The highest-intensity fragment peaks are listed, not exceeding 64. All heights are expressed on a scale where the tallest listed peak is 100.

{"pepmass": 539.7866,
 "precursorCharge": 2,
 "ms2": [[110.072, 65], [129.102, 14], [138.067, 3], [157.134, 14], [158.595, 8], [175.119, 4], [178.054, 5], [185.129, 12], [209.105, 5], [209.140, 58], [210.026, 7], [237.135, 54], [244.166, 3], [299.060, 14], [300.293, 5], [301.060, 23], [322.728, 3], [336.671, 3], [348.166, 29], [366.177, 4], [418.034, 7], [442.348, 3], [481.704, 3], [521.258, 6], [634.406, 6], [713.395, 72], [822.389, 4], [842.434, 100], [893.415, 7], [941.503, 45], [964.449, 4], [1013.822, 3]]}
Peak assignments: 175.12: y(1), 713.40: y(6), 842.43: y(7), 941.50: y(8), 237.14: b(2), 366.18: b(3), 348.17: b(3)-H2O, 209.14: a(2), 157.13: int AL-CO, 185.13: int AL, 110.07: imm H
Possible peptides:
- HVEPEQALR [firm, 99%]
Elemental formula: C46H75N15O15; Theoretical neutral mass: 1077.5567 Da; Precursor error: +1.8 ppm; Bond coverage: 4 of 8; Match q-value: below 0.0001; Source protein: Thiamine-monophosphate kinase (thiL, P0AGG0); Species: Escherichia coli; Measured neutral mass: 1077.559 Da

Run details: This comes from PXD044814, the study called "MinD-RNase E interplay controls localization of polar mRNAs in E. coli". Sample species: Escherichia coli. Sample conditions: strain: chi1488 (minicell-producing); material: minicells (cell poles); extract: anti-GFP pull-down of MS2-GFP-bound RNA, on-bead tryptic digest. The proteins had been digested by trypsin. Instrument | Q Exactive Plus. Fragment peaks have been charge-reduced to 1+ wherever their charge could be determined.